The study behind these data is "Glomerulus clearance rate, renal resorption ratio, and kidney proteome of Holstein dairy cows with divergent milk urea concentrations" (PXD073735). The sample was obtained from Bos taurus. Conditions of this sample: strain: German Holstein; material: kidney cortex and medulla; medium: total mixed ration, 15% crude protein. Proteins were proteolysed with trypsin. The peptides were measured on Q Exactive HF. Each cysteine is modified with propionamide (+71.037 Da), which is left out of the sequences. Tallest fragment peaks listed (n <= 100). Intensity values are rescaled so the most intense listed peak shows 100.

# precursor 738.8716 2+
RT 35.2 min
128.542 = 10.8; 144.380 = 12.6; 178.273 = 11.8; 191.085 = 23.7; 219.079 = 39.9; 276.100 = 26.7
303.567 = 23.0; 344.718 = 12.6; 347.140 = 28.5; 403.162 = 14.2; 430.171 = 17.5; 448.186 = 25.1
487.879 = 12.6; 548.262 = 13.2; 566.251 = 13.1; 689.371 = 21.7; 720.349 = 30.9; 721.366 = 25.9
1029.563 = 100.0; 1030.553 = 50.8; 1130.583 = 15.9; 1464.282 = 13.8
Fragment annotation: 1029.563 y10; 219.079 b2; 720.349 y7; 347.140 b4; 276.100 b3; 448.186 b5; 191.085 a2; 430.171 b5-H2O; 1130.583 y11; 548.262 y5
Suggested sequence: M[Oxidation]AGATPLVTAGSQEK
Match probability: 90%
Molecular formula: C61H105N17O23S
Calculated monoisotopic mass: 1475.7290 Da
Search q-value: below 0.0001